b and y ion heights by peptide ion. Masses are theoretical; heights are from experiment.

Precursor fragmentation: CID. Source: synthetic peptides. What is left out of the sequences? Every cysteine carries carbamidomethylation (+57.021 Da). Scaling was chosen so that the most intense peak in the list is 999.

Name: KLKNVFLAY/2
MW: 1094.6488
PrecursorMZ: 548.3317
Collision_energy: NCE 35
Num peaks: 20
182.081 393 y_1
242.186 82 b_2
253.118 547 y_2
292.200 5 b_5++
366.202 103 y_3
370.281 111 b_3
422.276 199 b_7++
427.742 15 y_7++
457.795 999 b_8++
484.284 28 y_8++
484.324 28 b_4
513.271 107 y_4
583.393 291 b_5
612.339 14 y_5
726.382 24 y_6
730.461 325 b_6
843.545 969 b_7
854.477 131 y_7
914.582 512 b_8
967.561 217 y_8

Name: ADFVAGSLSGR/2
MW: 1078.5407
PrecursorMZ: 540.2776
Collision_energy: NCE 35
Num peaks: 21
175.119 7 y_1
187.071 11 b_2
232.140 138 y_2
319.172 277 y_3
324.177 1 y_7++
334.140 207 b_3
432.257 176 y_4
433.208 422 b_4
447.246 222 y_9++
504.245 690 b_5
519.289 157 y_5
561.267 100 b_6
576.310 999 y_6
647.347 930 y_7
648.299 351 b_7
746.416 171 y_8
761.383 166 b_8
848.415 163 b_9
893.484 38 y_9
905.436 9 b_10
1008.511 1 y_10

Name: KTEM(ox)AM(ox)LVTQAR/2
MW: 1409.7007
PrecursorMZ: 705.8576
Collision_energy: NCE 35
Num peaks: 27
230.150 21 b_2
246.156 35 y_2
344.211 2 y_6++
359.193 40 b_3
374.215 66 y_3
419.196 1 b_7++
453.247 11 y_8++
475.262 371 y_4
506.228 9 b_4
519.254 1 b_9++
526.765 33 y_9++
574.331 203 y_5
577.265 32 b_5
583.283 6 b_10++
641.810 999 y_11++
687.415 186 y_6
724.300 19 b_6
834.450 117 y_7
837.384 39 b_7
905.487 130 y_8
936.453 88 b_8
1037.501 22 b_9
1052.523 117 y_9
1165.559 21 b_10
1181.565 92 y_10
1236.596 21 b_11
1282.613 108 y_11